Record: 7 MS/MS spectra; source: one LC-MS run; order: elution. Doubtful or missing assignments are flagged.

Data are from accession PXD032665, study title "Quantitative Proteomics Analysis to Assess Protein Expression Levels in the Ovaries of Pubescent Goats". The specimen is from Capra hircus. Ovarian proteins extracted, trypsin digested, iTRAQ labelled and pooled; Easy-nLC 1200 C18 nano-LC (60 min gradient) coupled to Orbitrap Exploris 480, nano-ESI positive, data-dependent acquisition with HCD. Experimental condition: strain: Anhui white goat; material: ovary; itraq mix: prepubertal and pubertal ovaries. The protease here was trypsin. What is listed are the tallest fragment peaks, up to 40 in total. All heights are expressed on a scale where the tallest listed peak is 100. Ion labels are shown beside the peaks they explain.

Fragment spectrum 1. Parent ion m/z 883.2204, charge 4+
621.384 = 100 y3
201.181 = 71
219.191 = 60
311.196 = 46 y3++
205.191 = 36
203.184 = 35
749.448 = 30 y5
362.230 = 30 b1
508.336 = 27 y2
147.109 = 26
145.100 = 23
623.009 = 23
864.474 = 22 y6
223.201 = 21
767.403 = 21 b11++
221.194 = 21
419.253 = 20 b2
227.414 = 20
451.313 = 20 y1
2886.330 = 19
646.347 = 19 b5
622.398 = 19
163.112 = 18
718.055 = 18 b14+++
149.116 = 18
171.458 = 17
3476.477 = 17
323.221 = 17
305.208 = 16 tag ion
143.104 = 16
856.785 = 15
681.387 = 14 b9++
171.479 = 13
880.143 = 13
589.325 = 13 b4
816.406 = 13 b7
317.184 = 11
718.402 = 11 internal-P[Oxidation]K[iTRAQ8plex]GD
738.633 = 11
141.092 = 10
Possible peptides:
#1 [iTRAQ8plex]-GGP[Oxidation]GGP[Oxidation]GP[Oxidation]K[iTRAQ8plex]GDK[iTRAQ8plex]GEP[Oxidation]GTSGVDGAP[Oxidation]GK[iTRAQ8plex]	favoured

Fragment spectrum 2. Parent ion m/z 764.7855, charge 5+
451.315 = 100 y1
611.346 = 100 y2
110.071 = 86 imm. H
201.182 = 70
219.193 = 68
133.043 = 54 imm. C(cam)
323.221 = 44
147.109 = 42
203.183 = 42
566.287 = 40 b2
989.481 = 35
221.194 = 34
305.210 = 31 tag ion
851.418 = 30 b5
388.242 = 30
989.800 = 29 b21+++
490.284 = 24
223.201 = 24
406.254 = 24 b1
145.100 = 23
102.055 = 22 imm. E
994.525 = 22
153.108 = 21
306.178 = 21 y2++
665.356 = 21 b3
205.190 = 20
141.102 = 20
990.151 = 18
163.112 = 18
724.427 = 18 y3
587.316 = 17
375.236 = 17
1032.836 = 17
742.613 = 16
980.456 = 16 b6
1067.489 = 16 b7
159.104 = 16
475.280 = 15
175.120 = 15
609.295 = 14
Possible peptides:
#1 [iTRAQ8plex]-TC[Carbamidomethyl]VADESHAGC[Carbamidomethyl]DK[iTRAQ8plex]SLHTLFGD[Carbamidomethyl]ELC[Carbamidomethyl]K[iTRAQ8plex]	outside chance
#2 [iTRAQ8plex]-TC[Carbamidomethyl]VADESHAGC[Carbamidomethyl]DK[iTRAQ8plex]SLHTLFGDE[Carbamidomethyl]LC[Carbamidomethyl]K[iTRAQ8plex]	outside chance
#3 [iTRAQ8plex]-TC[Carbamidomethyl]VADESHAGC[Carbamidomethyl]D[Carbamidomethyl]K[iTRAQ8plex]SLHTLFGDELC[Carbamidomethyl]K[iTRAQ8plex]	outside chance
#4 [iTRAQ8plex]-TC[Carbamidomethyl]VADESH[Carbamidomethyl]AGC[Carbamidomethyl]DK[iTRAQ8plex]SLHTLFGDELC[Carbamidomethyl]K[iTRAQ8plex]	outside chance
The peaks do not settle the modification site.

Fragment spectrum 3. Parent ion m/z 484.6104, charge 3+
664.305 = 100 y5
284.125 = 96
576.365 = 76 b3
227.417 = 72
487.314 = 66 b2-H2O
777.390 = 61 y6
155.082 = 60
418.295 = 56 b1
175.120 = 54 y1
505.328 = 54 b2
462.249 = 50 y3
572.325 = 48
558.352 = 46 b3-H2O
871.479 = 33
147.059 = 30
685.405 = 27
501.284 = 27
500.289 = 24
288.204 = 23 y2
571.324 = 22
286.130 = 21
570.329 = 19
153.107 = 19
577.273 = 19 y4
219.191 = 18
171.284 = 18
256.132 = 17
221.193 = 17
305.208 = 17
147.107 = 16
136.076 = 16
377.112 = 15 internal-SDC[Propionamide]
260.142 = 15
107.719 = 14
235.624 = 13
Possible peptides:
#1 [iTRAQ8plex]-LSAVLSDC[Propionamide]IR	probable
Explained intensity: 49%; Stretches of unproven order: none

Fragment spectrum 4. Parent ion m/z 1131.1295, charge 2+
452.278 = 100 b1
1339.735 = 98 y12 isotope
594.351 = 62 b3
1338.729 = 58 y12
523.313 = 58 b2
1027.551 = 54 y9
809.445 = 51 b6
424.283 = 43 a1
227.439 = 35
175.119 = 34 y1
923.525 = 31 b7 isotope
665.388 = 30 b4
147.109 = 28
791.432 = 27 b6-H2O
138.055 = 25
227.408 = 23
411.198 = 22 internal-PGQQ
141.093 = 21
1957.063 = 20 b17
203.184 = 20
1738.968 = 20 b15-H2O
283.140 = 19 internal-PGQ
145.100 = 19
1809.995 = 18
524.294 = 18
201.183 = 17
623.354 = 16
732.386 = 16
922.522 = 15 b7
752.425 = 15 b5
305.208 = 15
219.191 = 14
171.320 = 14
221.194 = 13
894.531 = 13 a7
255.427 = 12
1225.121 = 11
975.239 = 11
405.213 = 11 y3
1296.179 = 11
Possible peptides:
#1 [iTRAQ8plex]-FAAASGIPTIPGQQLVTER with an M+1 precursor	secure
Explained intensity: 69%; Protein: Isoaspartyl peptidase/L-asparaginase (ASRGL1, A0A452FZP6); Stretches of unproven order: P8-I10, P11-V16

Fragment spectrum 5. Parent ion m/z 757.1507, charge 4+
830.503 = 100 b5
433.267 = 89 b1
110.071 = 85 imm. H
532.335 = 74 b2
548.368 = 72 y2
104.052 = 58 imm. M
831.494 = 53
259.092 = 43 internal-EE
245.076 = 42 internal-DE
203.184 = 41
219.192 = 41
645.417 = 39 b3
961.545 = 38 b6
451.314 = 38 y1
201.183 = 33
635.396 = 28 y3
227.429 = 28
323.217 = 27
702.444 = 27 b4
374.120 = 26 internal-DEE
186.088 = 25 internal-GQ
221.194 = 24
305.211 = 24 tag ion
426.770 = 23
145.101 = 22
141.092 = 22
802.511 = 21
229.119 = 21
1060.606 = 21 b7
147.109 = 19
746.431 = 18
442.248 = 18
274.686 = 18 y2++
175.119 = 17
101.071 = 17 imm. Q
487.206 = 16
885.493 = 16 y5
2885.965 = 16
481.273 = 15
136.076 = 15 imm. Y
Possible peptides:
#1 [iTRAQ8plex]-QVLGQMVIDEELLGDGHSYSPK[iTRAQ8plex] with an M+2 precursor	secure
Explained intensity: 65%; Protein: Proteasome subunit beta (PSMB4, A0A452FAZ1); Stretches of unproven order: I8-H17, S18-Y19

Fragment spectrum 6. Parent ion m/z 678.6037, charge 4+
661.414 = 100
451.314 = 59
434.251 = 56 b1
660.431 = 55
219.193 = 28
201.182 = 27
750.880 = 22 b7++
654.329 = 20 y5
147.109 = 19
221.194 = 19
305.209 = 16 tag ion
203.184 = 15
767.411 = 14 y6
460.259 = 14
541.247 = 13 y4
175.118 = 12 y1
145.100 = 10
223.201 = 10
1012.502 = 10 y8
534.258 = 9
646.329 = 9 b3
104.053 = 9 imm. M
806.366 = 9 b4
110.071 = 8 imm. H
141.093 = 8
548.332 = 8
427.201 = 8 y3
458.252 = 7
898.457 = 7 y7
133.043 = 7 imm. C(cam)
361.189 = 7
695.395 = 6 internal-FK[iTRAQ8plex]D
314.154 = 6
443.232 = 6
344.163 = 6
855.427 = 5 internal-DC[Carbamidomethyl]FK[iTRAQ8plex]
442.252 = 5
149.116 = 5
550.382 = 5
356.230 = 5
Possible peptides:
#1 [iTRAQ8plex]-EPDC[Carbamidomethyl]FK[iTRAQ8plex]DVVNMLLNHDR with an M+1 precursor	secure
Explained intensity: 35%; Stretches of unproven order: P2-D3, F5-D7, H15-D16

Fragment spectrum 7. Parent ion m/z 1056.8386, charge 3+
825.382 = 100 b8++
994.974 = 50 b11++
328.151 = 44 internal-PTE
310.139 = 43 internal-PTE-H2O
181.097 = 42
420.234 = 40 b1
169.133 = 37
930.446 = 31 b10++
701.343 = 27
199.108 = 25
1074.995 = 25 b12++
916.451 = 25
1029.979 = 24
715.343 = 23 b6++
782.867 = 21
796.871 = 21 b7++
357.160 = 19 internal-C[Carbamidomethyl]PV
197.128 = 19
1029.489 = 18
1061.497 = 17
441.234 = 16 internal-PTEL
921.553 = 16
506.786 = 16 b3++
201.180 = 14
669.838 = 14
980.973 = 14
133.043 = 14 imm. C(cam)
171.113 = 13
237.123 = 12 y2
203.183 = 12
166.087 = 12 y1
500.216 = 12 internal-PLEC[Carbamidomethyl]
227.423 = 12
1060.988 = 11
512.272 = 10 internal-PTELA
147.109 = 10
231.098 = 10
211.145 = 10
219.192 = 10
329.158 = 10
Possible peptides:
#1 [iTRAQ8plex]-DK[iTRAQ8plex]C[Carbamidomethyl]PC[Carbamidomethyl]C[Carbamidomethyl]YGPLEC[Carbamidomethyl]PVFPTELAF	secure
Explained intensity: 54%; Stretches of unproven order: K2-C3, P4-C6, P9-L10, P13-L19